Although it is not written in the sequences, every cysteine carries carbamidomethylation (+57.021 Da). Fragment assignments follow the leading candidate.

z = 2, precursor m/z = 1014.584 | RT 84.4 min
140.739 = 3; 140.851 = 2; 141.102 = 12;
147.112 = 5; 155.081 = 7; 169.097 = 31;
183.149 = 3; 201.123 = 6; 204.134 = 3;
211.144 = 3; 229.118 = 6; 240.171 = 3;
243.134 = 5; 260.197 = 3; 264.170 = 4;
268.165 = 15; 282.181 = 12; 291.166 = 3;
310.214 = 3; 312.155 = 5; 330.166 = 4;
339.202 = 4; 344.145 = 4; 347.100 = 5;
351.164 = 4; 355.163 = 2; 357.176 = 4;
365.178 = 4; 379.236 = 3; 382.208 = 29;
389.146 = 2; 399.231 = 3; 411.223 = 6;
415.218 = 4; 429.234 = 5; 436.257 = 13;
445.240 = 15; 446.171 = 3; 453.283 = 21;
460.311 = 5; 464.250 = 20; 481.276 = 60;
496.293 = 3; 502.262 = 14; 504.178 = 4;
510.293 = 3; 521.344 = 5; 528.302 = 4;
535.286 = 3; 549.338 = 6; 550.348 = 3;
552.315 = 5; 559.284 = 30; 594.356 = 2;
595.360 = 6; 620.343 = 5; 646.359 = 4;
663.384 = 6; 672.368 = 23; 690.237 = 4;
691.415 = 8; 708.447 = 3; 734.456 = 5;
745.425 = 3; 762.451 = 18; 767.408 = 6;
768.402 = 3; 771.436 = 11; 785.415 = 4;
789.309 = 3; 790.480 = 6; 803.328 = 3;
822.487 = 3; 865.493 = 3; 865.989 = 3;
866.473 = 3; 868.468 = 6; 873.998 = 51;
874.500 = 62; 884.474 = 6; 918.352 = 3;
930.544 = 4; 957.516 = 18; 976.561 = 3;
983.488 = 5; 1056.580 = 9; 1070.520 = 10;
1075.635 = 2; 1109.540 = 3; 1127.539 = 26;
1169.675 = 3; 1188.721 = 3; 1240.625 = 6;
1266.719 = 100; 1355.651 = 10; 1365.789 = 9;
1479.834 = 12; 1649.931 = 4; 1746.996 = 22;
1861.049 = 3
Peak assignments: 147.112 = y1 +K | 204.134 = y2 +G | 291.166 = y3 +S | 445.240 = y5 +PG | 502.262 = y6 +G | 559.284 = y7 +G | 672.368 = y8 +L | 771.436 = y9 +V | 957.516 = y10 +W | 1056.580 = y11 +V | 1169.675 = y12 +I | 1266.719 = y13 +P | 1365.789 = y14 +V | 1479.834 = y15 +N | 1649.931 = y17 +GL | 1746.996 = y18 +P | 873.998 = y18++ | 930.544 = y19++ +I | 169.097 = b2 +AP | 282.181 = b3 +I | 379.236 = b4 +P | 436.257 = b5 +G | 549.338 = b6 +L | 663.384 = b7 +N | 762.451 = b8 +V | 865.493 = y18-NH3++ | 264.170 = b3-H2O | 646.359 = b7-NH3 | 745.425 = b8-NH3 | 141.102 = a2 | 521.344 = a6 | 734.456 = a8 | 155.081 = int. PG | 183.149 = int. PI-CO | 211.144 = int. PI | 268.165 = int. IPG | 310.214 = int. VPI | 382.208 = int. PGLN | 481.276 = int. PGLNV | 496.293 = int. PIVW | 595.360 = int. PIVWV | 708.447 = int. PIVWVL | 865.989 = y18-NH3++ isotope | 874.500 = y18++ isotope
Interpretation: APIPGLNVPIVWVLGGPGSGK
Assignment confidence: 0.99
Modifications: none
Elemental formula: C96H154N24O24
Explained intensity: 69%
Bond coverage: 18 of 20
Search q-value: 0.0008
Source protein: Adenylate kinase (PSYICH_LOCUS9274, A0A9P0GFB1)
Protein positions: 127-147
Taxon: Psylliodes chrysocephalus
Measured neutral mass: 2027.153 Da

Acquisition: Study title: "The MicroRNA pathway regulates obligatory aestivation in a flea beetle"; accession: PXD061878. Organism: Psylliodes chrysocephalus. Recorded for this sample: material: whole body, adult females (pool of 4). For digestion, trypsin was used. For these measurements the instrument was Q Exactive and fragmentation was done by HCD.